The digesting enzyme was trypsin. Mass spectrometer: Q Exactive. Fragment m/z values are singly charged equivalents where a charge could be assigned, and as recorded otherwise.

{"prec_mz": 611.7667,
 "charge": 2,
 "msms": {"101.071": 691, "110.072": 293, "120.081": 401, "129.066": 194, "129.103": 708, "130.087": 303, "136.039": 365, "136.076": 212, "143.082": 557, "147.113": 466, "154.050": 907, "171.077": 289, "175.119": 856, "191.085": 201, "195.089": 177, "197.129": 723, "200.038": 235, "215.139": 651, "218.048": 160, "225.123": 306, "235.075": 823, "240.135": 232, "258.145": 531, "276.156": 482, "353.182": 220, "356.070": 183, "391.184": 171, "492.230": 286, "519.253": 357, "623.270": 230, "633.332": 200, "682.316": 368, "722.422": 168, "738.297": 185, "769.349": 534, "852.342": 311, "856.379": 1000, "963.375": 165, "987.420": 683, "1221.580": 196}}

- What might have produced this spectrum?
  ELQNDMTDEK
Confidence: 0.99

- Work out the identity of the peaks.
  [(129.103, "y1-H2O"), (101.071, "Imm-Q"), (215.139, "a2"), (258.145, "y2-H2O"), (276.156, "y2"), (147.113, "y1"), (852.342, "y7"), (225.123, "b2-H2O"), (130.087, "y1-NH3"), (492.230, "y4"), (623.270, "y5"), (353.182, "b3-H2O"), (738.297, "y6"), (391.184, "y3"), (963.375, "y8-NH3")]

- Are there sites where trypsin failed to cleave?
  Missed cleavages: none.

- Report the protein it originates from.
  Small subunit processome component 20 homolog (UTP20, O75691), residues 773 to 782.